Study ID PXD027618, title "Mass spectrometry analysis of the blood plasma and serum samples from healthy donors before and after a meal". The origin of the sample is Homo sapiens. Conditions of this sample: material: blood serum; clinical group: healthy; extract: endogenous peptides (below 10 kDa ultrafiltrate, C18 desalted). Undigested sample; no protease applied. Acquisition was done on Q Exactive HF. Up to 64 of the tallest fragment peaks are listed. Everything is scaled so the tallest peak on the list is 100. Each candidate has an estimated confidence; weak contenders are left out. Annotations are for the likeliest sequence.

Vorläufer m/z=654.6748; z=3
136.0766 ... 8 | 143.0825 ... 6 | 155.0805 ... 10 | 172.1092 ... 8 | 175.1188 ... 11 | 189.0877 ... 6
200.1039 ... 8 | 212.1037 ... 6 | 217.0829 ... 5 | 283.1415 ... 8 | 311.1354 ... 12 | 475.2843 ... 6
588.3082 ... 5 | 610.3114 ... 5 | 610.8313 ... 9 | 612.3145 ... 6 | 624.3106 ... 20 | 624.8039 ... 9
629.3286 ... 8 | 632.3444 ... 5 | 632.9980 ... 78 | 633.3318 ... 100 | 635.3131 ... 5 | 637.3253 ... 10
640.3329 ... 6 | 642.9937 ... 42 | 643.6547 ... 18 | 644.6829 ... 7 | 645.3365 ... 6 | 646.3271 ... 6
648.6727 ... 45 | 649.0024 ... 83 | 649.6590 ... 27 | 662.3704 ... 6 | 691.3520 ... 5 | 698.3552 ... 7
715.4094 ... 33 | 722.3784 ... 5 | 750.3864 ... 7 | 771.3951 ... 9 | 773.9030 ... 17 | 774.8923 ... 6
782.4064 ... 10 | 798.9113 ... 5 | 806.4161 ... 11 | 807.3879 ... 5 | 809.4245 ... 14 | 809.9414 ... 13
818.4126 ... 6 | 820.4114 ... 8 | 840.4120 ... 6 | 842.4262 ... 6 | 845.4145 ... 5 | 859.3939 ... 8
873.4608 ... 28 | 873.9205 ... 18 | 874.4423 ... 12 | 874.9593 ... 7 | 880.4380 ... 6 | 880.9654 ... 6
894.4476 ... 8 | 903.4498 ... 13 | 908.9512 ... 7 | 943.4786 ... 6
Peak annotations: a2 = 172.11 | y1 = 175.12 | b2 = 200.10 | b4-NH3 = 311.14 | y17+++ = 588.31 | b12++ = 624.31 | y11++ = 632.34 | precursor-H2O+++ = 648.67 | precursor-NH3+++ = 649.00 | y7 = 715.41 | y14-NH3++ = 773.90 | y14++ = 782.41 | b16-NH3++ = 798.91 | y15-NH3++ = 809.42 | b17-NH3++ = 842.43 | y17-NH3++ = 873.46 | b18++ = 894.45 | y18-NH3++ = 908.95
Putative IDs:
#1 QAGAAGSRMNFRPGVLSSR - 90%
Formula: C81H136N30O25S; Theoretical neutral mass: 1961.0014 Da; Mass error: +0.6 ppm; Intensity explained: 36%; Protein's organism: Homo sapiens; Neutral mass: 1961.003 Da; Order not fixed by the main ion series: Q1-A2, G3-A5, G6-R8, M9-R12, P13-S18